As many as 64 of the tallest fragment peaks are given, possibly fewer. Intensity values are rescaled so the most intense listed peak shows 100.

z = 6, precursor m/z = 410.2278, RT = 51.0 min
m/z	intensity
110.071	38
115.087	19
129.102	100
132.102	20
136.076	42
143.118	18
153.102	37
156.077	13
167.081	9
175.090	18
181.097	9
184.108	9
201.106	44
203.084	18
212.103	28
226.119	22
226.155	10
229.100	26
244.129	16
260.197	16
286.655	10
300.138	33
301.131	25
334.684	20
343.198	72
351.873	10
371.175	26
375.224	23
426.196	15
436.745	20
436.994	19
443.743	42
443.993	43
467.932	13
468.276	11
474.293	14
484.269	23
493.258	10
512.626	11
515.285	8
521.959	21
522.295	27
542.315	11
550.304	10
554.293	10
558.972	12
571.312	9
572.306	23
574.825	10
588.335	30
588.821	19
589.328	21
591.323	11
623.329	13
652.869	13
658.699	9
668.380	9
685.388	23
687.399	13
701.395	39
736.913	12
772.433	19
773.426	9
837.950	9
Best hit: PMAAPKVRFMTKIYHPNVDKL [near certain, 99%]
Chemical formula: C113H182N30O27S2
Calculated mass: 2455.3232 Da
Precursor mass error: -0.0 ppm
Cleavages seen: 10 of 20
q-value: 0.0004
Peak labels: 132.102 -> y1; 260.197 -> y2; 375.224 -> y3; 474.293 -> y4; 588.335 -> y5; 685.388 -> y6; 343.198 -> y6++; 493.258 -> y8++; 229.100 -> b2; 300.138 -> b3; 371.175 -> b4; 591.323 -> b15+++; 571.312 -> y5-NH3; 334.684 -> y6-NH3++; 201.106 -> a2; 426.196 -> internal PNVD; 554.293 -> internal PNVDK; 110.071 -> immonium H; 136.076 -> immonium Y

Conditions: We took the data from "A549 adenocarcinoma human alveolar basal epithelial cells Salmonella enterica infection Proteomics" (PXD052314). Species listed for the study: Escherichia coli and Homo sapiens. Sample conditions: strain: A549; material: cells. No protease was added before measurement. Measured on Orbitrap Exploris 480 (HCD).